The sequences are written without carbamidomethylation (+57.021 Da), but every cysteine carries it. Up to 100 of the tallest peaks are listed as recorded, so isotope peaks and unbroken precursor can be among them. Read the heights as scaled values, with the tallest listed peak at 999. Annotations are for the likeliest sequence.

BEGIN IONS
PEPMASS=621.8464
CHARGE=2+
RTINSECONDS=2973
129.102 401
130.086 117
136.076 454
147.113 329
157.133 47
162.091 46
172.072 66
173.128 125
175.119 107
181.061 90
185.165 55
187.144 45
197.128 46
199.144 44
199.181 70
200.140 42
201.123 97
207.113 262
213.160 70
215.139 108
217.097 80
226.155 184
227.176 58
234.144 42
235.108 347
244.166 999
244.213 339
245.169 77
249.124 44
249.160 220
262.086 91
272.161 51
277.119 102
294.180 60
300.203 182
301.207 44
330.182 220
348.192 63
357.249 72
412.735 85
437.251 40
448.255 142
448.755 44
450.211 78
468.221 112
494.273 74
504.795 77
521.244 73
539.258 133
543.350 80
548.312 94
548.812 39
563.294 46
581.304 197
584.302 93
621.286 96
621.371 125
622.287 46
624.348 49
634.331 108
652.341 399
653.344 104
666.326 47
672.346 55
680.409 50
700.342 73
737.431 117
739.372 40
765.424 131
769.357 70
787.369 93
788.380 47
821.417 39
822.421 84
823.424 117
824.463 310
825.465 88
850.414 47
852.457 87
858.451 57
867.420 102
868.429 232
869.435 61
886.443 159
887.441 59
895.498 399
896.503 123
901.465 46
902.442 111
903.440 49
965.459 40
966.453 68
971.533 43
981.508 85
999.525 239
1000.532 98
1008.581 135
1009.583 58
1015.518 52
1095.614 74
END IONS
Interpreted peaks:
147.113: y1
244.166: y2
357.249: y3
543.350: y5
680.409: y6
737.431: y7
824.463: y8
412.735: y8²⁺
895.498: y9
448.255: y9²⁺
1008.581: y10
504.795: y10²⁺
1095.614: y11
548.312: y11²⁺
235.108: b2
348.192: b3
700.342: b7
787.369: b8
886.443: b9
999.525: b10
129.102: y1-H2O
130.086: y1-NH3
226.155: y2-H2O
217.097: b2-H2O
330.182: b3-H2O
769.357: b8-H2O
868.429: b9-H2O
981.508: b10-H2O
207.113: a2
672.346: a7
858.451: a9
971.533: a10
173.128: internal SI-CO
185.165: internal VI-CO
201.123: internal SI
213.160: internal VI
272.161: internal SIA
437.251: internal HSVI
245.169: y2 M+1
448.755: y9²⁺ M+1
548.812: y11²⁺ M+1
825.465: y8 M+1
869.435: b9-H2O M+1
887.441: b9 M+1
896.503: y9 M+1
1000.532: b10 M+1
1009.583: y10 M+1
Top hit: FSIASGHSVIPK (99%)
Mods: none | Chemical formula: C57H91N15O16 | Calculated mass: 1241.6768 Da | Precursor error: +1.1 ppm | Explained intensity: 57% | Backbone bonds with an ion: 11 of 11

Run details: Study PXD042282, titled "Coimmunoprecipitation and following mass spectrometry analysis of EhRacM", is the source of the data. Species sampled: Entamoeba histolytica HM-1:IMSS. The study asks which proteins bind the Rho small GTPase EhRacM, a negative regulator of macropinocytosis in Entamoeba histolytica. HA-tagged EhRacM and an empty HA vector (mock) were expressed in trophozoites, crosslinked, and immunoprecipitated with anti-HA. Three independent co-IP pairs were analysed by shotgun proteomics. Conditions of this sample: strain: HM-1:IMSS; material: trophozoites; genotype: empty vector (pEhEx-HA mock); treatment: DSP crosslinking; medium: BIS medium; extract: anti-HA co-immunoprecipitation eluate. Digestion of the proteins employed trypsin. The instrument used was Orbitrap Fusion Lumos.